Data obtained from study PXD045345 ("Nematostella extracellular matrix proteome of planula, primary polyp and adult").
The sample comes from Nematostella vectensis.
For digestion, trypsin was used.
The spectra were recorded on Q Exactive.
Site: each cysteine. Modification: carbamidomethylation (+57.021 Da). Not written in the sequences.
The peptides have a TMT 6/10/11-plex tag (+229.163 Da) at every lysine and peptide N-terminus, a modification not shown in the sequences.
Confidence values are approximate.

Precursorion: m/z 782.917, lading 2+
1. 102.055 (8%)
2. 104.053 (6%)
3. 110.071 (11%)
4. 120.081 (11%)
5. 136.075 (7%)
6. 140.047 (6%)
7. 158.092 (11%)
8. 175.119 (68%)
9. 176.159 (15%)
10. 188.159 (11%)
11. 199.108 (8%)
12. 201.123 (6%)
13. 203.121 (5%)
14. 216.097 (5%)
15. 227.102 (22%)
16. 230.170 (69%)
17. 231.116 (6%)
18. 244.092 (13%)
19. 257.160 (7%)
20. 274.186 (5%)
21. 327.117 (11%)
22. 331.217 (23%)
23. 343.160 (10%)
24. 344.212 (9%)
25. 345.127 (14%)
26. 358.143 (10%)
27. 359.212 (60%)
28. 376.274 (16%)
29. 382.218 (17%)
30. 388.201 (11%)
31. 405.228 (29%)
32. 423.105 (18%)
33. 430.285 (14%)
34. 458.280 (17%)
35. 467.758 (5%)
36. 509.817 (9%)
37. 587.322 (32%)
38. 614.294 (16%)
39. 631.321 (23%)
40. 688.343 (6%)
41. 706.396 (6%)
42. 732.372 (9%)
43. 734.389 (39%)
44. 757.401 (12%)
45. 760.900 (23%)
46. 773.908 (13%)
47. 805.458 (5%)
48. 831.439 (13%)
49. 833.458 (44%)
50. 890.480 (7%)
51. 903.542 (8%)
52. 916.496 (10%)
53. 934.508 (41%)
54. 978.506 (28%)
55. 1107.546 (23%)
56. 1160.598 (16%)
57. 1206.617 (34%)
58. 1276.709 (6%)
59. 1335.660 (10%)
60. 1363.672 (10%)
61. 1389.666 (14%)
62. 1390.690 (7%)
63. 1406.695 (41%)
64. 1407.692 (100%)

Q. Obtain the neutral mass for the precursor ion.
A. Using (m/z − 1.00728) × 2, the mass is 1563.819 Da.

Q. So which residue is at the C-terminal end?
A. Arginine, R.

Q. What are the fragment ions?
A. {"whole tag": 230.170, "y1": 175.119, "b1": 359.212, "b5": 833.458, "b6": 934.508, "b4": 734.389, "y10": 1206.617, "b3": 587.322, "y3": 405.228, "y8": 978.506, "y9": 1107.546, "y5": 631.321, "a1": 331.217, "int. PE": 227.102, "b2": 458.280, "y5-17": 614.294, "b8": 1160.598, "a2": 430.285, "y7": 831.439, "precursor-18^2": 773.908, "immonium F": 120.081, "y1-17": 158.092, "y3-17": 388.201, "int. PEM": 358.143, "b6-18": 916.496, "y6": 732.372, "immonium E": 102.055, "int. TP": 199.108, "y2-17": 257.160, "a4": 706.396, "int. VT": 201.123, "int. MV": 231.116, "immonium M": 104.053, "y2": 274.186, "a5": 805.458, "int. MV-28": 203.121}

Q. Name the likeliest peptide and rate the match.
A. EVEFVTPEMVR - 99%

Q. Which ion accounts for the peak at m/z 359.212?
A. m/z 359.212 corresponds to b1, i.e. the first residue (E), charge 1+.

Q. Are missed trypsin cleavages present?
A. None.

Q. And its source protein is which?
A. Peroxisomal multifunctional enzyme type 2 (NEMVEDRAFT_v1g217427, A7STV7), residues 261 to 271.